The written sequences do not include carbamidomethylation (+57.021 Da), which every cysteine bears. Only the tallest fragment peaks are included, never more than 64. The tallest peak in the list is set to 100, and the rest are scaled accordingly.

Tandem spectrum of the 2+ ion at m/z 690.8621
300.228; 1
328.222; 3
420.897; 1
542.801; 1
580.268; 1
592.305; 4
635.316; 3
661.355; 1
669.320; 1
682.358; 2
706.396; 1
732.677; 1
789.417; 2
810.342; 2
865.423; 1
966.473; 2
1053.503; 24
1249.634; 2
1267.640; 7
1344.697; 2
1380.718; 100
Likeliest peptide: LK[hydroxyisobutyryl]STCIYGGAPK
Posterior probability: 0.40
Other contenders: none
Ions assigned:
300.228: a2
328.222: b2
592.305: y6
682.358: parent-17^2
789.417: b6
865.423: y8
966.473: y9
1053.503: y10
1249.634: y11-18
1267.640: y11
1380.718: parent

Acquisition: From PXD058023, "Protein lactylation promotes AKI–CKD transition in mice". The sample comes from Mus musculus. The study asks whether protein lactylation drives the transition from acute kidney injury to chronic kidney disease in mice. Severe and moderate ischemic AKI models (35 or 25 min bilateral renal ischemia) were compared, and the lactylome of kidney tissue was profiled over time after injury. Conditions of this sample: material: kidney. The digestion used trypsin. Instrument of acquisition: timsTOF Pro. Note that fragments of known charge are reported as if singly charged.